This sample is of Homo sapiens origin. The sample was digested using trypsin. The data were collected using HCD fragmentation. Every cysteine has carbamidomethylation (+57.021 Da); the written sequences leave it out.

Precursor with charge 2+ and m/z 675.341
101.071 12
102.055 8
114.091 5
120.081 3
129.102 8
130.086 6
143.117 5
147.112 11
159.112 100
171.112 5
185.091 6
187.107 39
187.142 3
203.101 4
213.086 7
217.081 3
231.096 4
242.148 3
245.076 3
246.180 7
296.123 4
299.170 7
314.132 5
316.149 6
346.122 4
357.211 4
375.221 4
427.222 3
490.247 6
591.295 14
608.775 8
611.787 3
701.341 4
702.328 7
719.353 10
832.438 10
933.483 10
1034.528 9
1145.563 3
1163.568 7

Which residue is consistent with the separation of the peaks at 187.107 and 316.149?
A difference of 129.042 is observed; it matches glutamine (Q) with deamidation, residue mass 129.043.

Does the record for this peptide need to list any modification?
Yes, the peptide has deamidation on Q3.

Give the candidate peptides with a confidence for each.
SVQ[Deamidated]TTLQTDEVK, probability 99%

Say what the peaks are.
{"immonium Q": 101.071, "immonium E": 102.055, "y1-H2O": 129.102, "y1-NH3": 130.086, "y1": 147.112, "a2": 159.112, "int. TT-H2O": 185.091, "b2": 187.107, "int. TT": 203.101, "int. Q[Deamidated]T-H2O": 213.086, "int. TD": 217.081, "int. Q[Deamidated]T": 231.096, "int. LQ": 242.148, "int. DE": 245.076, "y2": 246.180, "b3": 316.149, "int. TDE": 346.122, "y3-H2O": 357.211, "y3": 375.221, "y4": 490.247, "y5": 591.295, "y6-H2O": 701.341, "y6-NH3": 702.328, "y6": 719.353, "y7": 832.438, "y8": 933.483, "y9": 1034.528, "y10-H2O": 1145.563, "y10": 1163.568}

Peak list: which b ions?
b2 and b3.

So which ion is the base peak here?
The peak at m/z 159.112 is a2: the first 2 residues (SV), charge 1+, minus CO.

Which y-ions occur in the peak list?
y1, y2, y3, y4, y5, y6, y7, y8, y9 and y10.